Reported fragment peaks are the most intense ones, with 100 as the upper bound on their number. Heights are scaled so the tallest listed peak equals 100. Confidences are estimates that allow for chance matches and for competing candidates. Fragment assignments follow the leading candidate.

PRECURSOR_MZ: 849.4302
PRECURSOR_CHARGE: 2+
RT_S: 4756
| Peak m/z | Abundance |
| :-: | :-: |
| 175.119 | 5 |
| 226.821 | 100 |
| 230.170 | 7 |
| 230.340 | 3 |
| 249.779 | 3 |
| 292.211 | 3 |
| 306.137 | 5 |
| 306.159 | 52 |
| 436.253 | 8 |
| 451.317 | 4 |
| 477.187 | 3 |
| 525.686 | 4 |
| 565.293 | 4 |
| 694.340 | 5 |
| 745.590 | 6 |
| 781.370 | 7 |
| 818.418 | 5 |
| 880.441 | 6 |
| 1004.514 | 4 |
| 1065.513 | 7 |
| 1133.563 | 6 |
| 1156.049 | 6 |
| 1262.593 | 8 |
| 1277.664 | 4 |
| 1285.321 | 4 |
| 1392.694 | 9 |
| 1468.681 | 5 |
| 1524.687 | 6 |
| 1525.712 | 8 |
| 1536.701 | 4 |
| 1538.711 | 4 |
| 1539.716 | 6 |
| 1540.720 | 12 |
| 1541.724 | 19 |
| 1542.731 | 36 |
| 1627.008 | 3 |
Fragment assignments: y1 (175.119); y2 (306.159); y7 (818.418); y9 (1004.514); y10 (1133.563); y11 (1262.593); b1 (436.253); b2 (565.293); b3 (694.340); b4 (781.370); b5 (880.441); b7 (1065.513); b9 (1277.664); b10 (1392.694)
Peptide matches:
* (+304.21)-MEQ(+0.98)SVANLVDMR, near certain
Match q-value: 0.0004

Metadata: Proteolytic enzyme: trypsin. Acquisition instrument: Orbitrap Fusion Lumos.